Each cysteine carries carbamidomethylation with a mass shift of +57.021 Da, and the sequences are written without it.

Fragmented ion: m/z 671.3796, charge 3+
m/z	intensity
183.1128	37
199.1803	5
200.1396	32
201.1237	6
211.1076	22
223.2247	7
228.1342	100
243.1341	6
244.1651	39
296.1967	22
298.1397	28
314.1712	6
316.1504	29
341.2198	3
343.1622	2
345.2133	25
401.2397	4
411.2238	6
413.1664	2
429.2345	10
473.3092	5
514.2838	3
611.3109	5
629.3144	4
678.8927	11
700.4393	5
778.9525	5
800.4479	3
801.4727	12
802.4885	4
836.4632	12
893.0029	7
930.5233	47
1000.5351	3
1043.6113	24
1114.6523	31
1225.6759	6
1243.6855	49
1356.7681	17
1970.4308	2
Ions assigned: 183.11 int. SL-H2O, 200.14 a2, 201.12 int. SL, 211.11 b2-NH3, 228.13 b2, 243.13 int. IE, 244.17 y2, 298.14 int. IDS-H2O, 314.17 int. IEA, 316.15 int. IDS, 341.22 b3, 343.16 int. NID, 345.21 y3, 401.24 y7^2+, 429.23 int. IDSL, 473.31 y4, 678.89 y12^2+, 700.44 y6, 778.95 y14^2+, 801.47 y7, 836.46 y15^2+, 893.00 y16^2+, 930.52 y8, 1043.61 y9, 1114.65 y10, 1225.68 y11-H2O, 1243.69 y11, 1356.77 y12
Candidate: LNIDSLIEAIETNIKTPK
Probability correct: 99%
Next best: none close
Mods: none; Elemental formula: C89H154N22O30; Calculated monoisotopic mass: 2011.1201 Da; Mass error: -1.6 ppm; Explained intensity: 90%; Backbone bonds with an ion: 13 of 17; Protein match: protein-synthesizing GTPase (eif2g, A0A060HNT1); Position in protein: 198-215; Organism: Nitrososphaera viennensis; Precursor neutral mass: 2011.117 Da

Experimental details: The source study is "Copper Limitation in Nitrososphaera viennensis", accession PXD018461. The biological material was derived from Nitrososphaera viennensis EN76. Conditions of this sample: strain: EN76; material: cells; treatment: copper limitation (TETA chelator); time: 13 days; extract: TRIzol protein extract. Digestion: trypsin. For these measurements the instrument was Q Exactive Plus. Fragment m/z values are singly charged equivalents where a charge could be assigned, and as recorded otherwise.